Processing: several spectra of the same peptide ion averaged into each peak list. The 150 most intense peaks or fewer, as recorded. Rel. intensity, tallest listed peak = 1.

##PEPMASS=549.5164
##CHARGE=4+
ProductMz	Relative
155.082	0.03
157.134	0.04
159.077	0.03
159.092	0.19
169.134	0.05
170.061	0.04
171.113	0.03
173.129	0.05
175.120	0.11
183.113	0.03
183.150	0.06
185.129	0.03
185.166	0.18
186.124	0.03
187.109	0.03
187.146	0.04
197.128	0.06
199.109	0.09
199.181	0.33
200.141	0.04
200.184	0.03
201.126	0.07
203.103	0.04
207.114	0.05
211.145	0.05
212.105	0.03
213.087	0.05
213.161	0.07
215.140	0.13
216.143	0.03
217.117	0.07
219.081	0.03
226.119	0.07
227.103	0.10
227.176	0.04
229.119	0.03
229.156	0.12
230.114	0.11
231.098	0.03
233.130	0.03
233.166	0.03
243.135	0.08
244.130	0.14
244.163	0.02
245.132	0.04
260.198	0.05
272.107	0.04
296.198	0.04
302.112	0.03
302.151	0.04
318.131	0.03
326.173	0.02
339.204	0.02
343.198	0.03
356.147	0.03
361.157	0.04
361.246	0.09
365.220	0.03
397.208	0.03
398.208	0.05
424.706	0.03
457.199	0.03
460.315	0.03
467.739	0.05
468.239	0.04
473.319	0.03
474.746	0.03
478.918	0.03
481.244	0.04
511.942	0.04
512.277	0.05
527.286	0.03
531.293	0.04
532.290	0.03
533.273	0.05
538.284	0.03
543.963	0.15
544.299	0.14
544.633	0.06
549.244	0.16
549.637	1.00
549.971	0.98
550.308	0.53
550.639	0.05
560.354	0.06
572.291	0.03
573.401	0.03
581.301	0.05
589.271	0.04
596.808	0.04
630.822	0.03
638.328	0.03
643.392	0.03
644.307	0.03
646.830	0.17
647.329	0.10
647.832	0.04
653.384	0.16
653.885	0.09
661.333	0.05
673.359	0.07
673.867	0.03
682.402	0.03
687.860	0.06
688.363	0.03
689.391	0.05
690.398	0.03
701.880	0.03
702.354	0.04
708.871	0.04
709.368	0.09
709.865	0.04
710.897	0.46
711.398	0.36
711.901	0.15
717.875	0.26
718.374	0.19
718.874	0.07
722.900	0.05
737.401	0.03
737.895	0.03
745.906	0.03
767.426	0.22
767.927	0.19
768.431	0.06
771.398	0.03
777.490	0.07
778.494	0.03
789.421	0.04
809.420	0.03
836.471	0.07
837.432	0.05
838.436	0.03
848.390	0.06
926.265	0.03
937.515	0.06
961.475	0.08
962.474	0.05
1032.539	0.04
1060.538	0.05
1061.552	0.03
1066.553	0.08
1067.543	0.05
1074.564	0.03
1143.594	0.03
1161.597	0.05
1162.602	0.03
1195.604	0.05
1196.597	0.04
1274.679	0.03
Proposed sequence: MSAALDWQPEETFESGIRK
Chance of being right: 0.99
Modified residues: none
Monoisotopic mass: 2194.0365 Da
Backbone bonds with an ion: 11 of 18
Stretches of unproven order: M1-S2, L5-D6, W7-Q8, G16-K19
Labelled peaks: 159.09 is immonium W, 200.14 is y3-17^2, 219.08 is b2, 272.11 is b3-18, 361.16 is b4, 473.32 is y4, 560.35 is y5, 589.27 is b6, 638.33 is y11-17^2, 646.83 is y11^2, 647.33 is y11^2 13C, 647.83 is y11^2 13C2, 689.39 is y6, 690.40 is y6 13C, 702.35 is y12-17^2, 836.47 is y7, 937.52 is y8, 1066.55 is y9, 1067.54 is y9 13C, 1195.60 is y10, 1196.60 is y10 13C

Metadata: Taxon: Escherichia coli. Precursors were fragmented using HCD.